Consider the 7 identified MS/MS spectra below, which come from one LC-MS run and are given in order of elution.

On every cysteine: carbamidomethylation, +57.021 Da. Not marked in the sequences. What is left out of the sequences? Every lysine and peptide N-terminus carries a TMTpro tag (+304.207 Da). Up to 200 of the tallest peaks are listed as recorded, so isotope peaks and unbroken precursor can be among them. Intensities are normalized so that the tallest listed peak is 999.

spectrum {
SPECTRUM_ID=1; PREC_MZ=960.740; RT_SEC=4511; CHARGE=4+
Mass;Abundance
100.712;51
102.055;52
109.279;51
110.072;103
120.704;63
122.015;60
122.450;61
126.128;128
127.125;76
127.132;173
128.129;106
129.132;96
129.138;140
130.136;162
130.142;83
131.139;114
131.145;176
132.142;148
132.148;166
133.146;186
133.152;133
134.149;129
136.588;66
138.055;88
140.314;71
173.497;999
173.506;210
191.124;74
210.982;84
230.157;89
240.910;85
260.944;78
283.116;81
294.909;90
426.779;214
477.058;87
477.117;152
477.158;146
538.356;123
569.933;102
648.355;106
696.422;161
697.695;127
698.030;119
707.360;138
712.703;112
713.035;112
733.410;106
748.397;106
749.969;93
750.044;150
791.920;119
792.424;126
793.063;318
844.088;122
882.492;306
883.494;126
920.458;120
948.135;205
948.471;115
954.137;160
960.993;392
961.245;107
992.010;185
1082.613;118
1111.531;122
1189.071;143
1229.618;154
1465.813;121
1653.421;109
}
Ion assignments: immonium E 102.06 | immonium H 110.07 | reporter ion 126.13 | reporter ion 127.13 | reporter ion 127.13 | reporter ion 128.13 | reporter ion 129.13 | reporter ion 129.14 | reporter ion 130.14 | reporter ion 130.14 | reporter ion 131.14 | reporter ion 131.15 | reporter ion 132.14 | reporter ion 132.15 | reporter ion 133.15 | reporter ion 133.15 | reporter ion 134.15 | b2 2+ 426.78 | y2 538.36 | y4 696.42 | b9 2+ 748.40 | b10 2+ 791.92 | b10 2+ isotope 792.42 | b20 3+ 844.09 | y6 882.49 | y6 isotope 883.49 | y8 1082.61
Hits:
#1 KDEGEGAEASVGAGDHQEPGVETVGESASK [0.90]
Modified residues: only the fixed ones
Theoretical neutral mass: 3838.9279 Da
Matched intensity: 38%
Protein's organism: Mus musculus
Measured neutral mass: 3838.931 Da

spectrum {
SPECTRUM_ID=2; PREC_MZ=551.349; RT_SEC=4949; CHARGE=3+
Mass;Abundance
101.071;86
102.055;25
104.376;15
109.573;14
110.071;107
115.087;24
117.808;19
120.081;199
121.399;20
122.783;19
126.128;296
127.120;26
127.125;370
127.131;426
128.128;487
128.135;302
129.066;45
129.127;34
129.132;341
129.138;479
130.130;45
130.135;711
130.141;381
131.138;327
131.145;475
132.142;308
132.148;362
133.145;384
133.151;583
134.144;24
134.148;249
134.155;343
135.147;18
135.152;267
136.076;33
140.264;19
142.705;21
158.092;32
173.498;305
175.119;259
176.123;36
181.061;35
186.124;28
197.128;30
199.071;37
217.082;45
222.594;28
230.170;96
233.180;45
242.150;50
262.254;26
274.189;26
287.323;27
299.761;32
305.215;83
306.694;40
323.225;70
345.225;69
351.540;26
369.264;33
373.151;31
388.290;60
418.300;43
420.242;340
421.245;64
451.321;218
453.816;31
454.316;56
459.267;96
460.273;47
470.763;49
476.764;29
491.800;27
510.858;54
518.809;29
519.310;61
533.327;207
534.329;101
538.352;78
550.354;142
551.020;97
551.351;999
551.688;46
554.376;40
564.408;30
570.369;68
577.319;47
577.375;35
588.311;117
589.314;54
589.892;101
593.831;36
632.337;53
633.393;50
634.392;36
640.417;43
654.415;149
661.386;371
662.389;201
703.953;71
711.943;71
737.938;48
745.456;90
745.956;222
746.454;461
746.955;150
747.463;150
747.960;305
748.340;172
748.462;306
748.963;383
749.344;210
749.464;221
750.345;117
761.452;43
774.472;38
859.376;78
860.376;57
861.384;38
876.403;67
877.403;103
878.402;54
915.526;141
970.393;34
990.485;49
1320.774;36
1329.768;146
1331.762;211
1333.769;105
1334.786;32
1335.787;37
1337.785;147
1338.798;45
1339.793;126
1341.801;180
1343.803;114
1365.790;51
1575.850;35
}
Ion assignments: immonium E 102.06 | reporter ion 126.13 | reporter ion 127.12 | reporter ion 127.13 | reporter ion 127.13 | reporter ion 128.13 | reporter ion 128.14 | reporter ion 129.13 | reporter ion 129.13 | reporter ion 129.14 | reporter ion 130.13 | reporter ion 130.14 | reporter ion 130.14 | reporter ion 131.14 | reporter ion 131.15 | reporter ion 132.14 | reporter ion 132.15 | reporter ion 133.15 | reporter ion 133.15 | reporter ion 134.14 | reporter ion 134.15 | reporter ion 134.16 | reporter ion 135.15 | reporter ion 135.15 | y1-NH3 158.09 | y1 175.12 | y1 isotope 176.12 | intact tag 305.22 | y3 345.23 | b1 2+ 369.26 | b3 2+ 454.32 | b4 2+ 510.86 | prec 3+ 551.35 | prec 3+ isotope 551.69 | b5 2+ 554.38 | b6 2+ 589.89 | y6 632.34 | b7 2+ 654.42 | b8 2+ 703.95 | y9 915.53
Hits:
#1 KGLLSAEVAR [0.90]
Modified residues: only the fixed ones
Theoretical neutral mass: 1651.0278 Da
Matched intensity: 51%
Protein's organism: Mus musculus
Measured neutral mass: 1651.025 Da
Probable second peptide in the scan: DLQLQCEANVR, 3+, precursor 550.63. Ions: y2 274.19 | y4 459.27 | b2 533.33 | y5 588.31 | b3 661.39 | y6 748.34 | b4 774.47 | y7 876.40

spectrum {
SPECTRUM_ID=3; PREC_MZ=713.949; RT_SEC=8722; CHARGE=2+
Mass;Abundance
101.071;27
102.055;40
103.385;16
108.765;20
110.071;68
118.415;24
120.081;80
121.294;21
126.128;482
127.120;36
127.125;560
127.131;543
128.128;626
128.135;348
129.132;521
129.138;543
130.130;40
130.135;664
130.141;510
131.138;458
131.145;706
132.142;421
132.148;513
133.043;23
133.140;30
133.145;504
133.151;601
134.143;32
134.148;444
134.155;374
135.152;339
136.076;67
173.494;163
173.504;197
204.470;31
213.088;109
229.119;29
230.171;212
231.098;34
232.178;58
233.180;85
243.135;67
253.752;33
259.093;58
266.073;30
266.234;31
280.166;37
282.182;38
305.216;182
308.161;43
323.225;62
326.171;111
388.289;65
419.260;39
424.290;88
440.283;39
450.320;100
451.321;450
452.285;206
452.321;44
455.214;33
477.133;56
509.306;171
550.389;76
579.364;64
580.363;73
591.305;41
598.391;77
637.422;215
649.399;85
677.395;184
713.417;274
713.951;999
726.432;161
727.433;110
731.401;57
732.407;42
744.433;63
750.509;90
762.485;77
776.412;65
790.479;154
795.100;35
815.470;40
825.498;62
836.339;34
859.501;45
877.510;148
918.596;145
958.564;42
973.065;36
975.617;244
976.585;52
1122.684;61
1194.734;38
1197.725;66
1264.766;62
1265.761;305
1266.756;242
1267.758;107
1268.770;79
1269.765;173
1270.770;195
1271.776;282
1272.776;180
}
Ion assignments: immonium F 120.08 | reporter ion 126.13 | reporter ion 127.12 | reporter ion 127.13 | reporter ion 127.13 | reporter ion 128.13 | reporter ion 128.14 | reporter ion 129.13 | reporter ion 129.14 | reporter ion 130.13 | reporter ion 130.14 | reporter ion 130.14 | reporter ion 131.14 | reporter ion 131.15 | reporter ion 132.14 | reporter ion 132.15 | reporter ion 133.14 | reporter ion 133.15 | reporter ion 133.15 | reporter ion 134.14 | reporter ion 134.15 | reporter ion 134.16 | reporter ion 135.15 | PAL internal 282.18 | intact tag 305.22 | a1 424.29 | y1 451.32 | b1 452.29 | y1 isotope 452.32 | b2 509.31 | y2 550.39 | y3 637.42 | a4 649.40 | b4 677.40 | prec 2+ 713.95 | y4 750.51 | a5 762.49 | b5 790.48 | b6-H2O 859.50 | b6 877.51 | y6 918.60 | b7-H2O 958.56 | y7 975.62 | b7 976.59
Hits:
#1 FGPALSVK [0.99]
Modified residues: only the fixed ones
Theoretical neutral mass: 1425.8841 Da
Matched intensity: 72%
Measured neutral mass: 1425.883 Da

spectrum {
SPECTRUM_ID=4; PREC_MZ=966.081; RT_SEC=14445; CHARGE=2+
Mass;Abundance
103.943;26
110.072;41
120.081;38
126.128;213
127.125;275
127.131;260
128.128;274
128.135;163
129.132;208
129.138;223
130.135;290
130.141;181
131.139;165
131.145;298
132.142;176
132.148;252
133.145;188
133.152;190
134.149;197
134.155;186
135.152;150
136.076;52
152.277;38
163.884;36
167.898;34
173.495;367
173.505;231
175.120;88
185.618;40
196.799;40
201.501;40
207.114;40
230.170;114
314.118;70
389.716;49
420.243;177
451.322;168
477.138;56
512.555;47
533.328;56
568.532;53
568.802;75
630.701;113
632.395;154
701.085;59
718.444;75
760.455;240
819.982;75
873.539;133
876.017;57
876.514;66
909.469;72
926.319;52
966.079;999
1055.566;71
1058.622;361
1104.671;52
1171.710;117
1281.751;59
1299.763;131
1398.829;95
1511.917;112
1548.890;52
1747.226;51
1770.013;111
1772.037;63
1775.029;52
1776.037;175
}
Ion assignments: reporter ion 126.13 | reporter ion 127.13 | reporter ion 127.13 | reporter ion 128.13 | reporter ion 128.14 | reporter ion 129.13 | reporter ion 129.14 | reporter ion 130.14 | reporter ion 130.14 | reporter ion 131.14 | reporter ion 131.15 | reporter ion 132.14 | reporter ion 132.15 | reporter ion 133.15 | reporter ion 133.15 | reporter ion 134.15 | reporter ion 134.16 | reporter ion 135.15 | y1 175.12 | b1 420.24 | b2 533.33 | b3 632.40 | b4 760.46 | b5 873.54 | prec 2+ 966.08 | y10 1058.62 | y11 1171.71 | y12-H2O 1281.75 | y12 1299.76 | y13 1398.83 | y14 1511.92
Hits:
#1 DLVQLPVVTSSTIVR [0.90]
Modified residues: only the fixed ones
Theoretical neutral mass: 1930.1424 Da
Matched intensity: 70%
Protein's organism: Mus musculus
Measured neutral mass: 1930.147 Da

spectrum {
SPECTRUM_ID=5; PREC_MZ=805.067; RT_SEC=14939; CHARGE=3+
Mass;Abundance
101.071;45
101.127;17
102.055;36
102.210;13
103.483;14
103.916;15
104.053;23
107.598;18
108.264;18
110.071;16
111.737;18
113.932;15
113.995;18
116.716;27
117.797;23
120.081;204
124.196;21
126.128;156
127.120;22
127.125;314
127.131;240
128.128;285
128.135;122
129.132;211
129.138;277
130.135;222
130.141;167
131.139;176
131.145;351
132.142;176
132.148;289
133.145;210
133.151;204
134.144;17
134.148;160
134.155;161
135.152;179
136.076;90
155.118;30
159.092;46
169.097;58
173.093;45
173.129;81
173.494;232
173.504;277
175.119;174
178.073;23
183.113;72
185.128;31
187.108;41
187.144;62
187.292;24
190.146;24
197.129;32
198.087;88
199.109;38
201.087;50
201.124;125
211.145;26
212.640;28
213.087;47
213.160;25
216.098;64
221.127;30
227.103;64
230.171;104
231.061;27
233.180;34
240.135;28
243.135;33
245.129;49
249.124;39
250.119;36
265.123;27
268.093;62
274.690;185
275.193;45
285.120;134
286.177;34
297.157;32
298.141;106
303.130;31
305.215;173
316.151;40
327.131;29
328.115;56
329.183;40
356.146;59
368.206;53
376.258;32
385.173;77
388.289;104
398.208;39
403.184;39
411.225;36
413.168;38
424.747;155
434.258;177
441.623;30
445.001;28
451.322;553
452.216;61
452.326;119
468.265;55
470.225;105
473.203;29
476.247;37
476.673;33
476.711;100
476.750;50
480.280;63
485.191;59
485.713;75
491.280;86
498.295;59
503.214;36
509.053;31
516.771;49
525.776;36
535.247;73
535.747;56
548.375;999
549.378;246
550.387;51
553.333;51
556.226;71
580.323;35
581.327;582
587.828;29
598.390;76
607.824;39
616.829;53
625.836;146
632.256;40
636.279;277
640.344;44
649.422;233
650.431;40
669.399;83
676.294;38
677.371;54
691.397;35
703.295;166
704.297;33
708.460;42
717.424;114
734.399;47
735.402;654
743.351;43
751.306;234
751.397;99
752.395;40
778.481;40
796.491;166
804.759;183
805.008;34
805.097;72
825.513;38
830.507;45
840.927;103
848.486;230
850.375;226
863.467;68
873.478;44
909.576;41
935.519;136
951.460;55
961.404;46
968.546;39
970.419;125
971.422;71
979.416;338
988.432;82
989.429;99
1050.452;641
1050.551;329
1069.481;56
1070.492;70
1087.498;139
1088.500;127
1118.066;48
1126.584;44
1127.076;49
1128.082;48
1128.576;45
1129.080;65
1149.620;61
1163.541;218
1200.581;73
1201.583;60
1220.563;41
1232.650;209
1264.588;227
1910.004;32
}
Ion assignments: immonium E 102.06 | immonium F 120.08 | reporter ion 126.13 | reporter ion 127.12 | reporter ion 127.13 | reporter ion 127.13 | reporter ion 128.13 | reporter ion 128.14 | reporter ion 129.13 | reporter ion 129.14 | reporter ion 130.14 | reporter ion 130.14 | reporter ion 131.14 | reporter ion 131.15 | reporter ion 132.14 | reporter ion 132.15 | reporter ion 133.15 | reporter ion 133.15 | reporter ion 134.14 | reporter ion 134.15 | reporter ion 134.16 | reporter ion 135.15 | y1 175.12 | TIA internal 286.18 | LSD-H2O internal 298.14 | intact tag 305.22 | LSD internal 316.15 | SDVT internal 403.18 | b1 434.26 | PGLSD internal 470.23 | y4 476.25 | a2 553.33 | b2 581.33 | y5 636.28 | b4 735.40 | y6 751.31 | b5 848.49 | y7 850.38 | b6 935.52 | y8-H2O 961.40 | y8 979.42 | y9 1050.45 | b7 1050.55 | b8 1149.62 | y10 1163.54 | b9-H2O 1232.65 | y11 1264.59
Hits:
#1 EFPGLSDVTIAEVDCTAER [0.99]
Modified residues: only the fixed ones
Theoretical neutral mass: 2412.1803 Da
Matched intensity: 48%
Protein's organism: Mus musculus
Measured neutral mass: 2412.179 Da

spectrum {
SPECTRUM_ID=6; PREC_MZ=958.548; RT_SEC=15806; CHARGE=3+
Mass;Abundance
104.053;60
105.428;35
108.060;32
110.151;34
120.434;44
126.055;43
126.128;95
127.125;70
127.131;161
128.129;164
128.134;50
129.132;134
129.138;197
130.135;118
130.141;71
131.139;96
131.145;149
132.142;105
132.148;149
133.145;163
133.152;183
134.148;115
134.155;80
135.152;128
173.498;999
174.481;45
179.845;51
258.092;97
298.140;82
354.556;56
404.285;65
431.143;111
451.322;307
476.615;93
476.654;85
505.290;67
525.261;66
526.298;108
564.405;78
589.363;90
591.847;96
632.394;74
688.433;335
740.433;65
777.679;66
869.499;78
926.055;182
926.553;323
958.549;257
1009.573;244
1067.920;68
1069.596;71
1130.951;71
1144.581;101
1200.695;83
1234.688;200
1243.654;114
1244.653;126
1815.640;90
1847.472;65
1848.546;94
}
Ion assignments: immonium M 104.05 | reporter ion 126.13 | reporter ion 127.13 | reporter ion 127.13 | reporter ion 128.13 | reporter ion 128.13 | reporter ion 129.13 | reporter ion 129.14 | reporter ion 130.14 | reporter ion 130.14 | reporter ion 131.14 | reporter ion 131.15 | reporter ion 132.14 | reporter ion 132.15 | reporter ion 133.15 | reporter ion 133.15 | reporter ion 134.15 | reporter ion 134.16 | reporter ion 135.15 | b1 404.29 | y1 451.32 | y7 2+ 505.29 | b3 589.36 | b4 688.43 | y4 740.43 | y7 1009.57 | b8-H2O 1069.60 | b9 1200.70 | y9 1234.69
Hits:
#1 VANVPNTSLLVNIPQPTAASMK [0.90]
Modified residues: only the fixed ones
Theoretical neutral mass: 2872.6341 Da
Matched intensity: 50%
Protein's organism: Mus musculus
Measured neutral mass: 2872.622 Da

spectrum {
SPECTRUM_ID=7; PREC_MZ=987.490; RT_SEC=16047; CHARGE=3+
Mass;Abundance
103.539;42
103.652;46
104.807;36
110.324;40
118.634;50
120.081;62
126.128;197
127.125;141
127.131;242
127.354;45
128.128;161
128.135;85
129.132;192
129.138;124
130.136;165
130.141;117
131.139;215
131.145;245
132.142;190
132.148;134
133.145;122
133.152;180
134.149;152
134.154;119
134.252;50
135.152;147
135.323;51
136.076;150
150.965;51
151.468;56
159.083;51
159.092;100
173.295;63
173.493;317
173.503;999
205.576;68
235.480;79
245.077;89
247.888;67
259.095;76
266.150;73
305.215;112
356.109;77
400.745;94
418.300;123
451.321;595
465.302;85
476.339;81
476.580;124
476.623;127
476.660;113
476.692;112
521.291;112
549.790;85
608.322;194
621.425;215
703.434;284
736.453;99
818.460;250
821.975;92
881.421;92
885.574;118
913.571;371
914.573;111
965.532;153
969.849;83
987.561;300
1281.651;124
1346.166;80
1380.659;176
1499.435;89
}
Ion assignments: immonium F 120.08 | reporter ion 126.13 | reporter ion 127.13 | reporter ion 127.13 | reporter ion 128.13 | reporter ion 128.14 | reporter ion 129.13 | reporter ion 129.14 | reporter ion 130.14 | reporter ion 130.14 | reporter ion 131.14 | reporter ion 131.15 | reporter ion 132.14 | reporter ion 132.15 | reporter ion 133.15 | reporter ion 133.15 | reporter ion 134.15 | reporter ion 134.15 | reporter ion 135.15 | immonium W 159.09 | intact tag 305.22 | y1 451.32 | b2 521.29 | b3 608.32 | y3 621.43 | y4 736.45 | b5 818.46 | b6 965.53 | y9 1281.65 | b10 1380.66
Hits:
#1 ESSPLFDDGQLWGEETEDGIK [0.90]
Modified residues: only the fixed ones
Theoretical neutral mass: 2959.4584 Da
Matched intensity: 50%
Protein's organism: Mus musculus
Measured neutral mass: 2959.448 Da

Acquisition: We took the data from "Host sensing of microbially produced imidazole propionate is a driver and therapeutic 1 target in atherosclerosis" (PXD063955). The material is from Mus musculus. For digestion, trypsin was used. The instrument in this experiment was Orbitrap Fusion; ions were fragmented by HCD.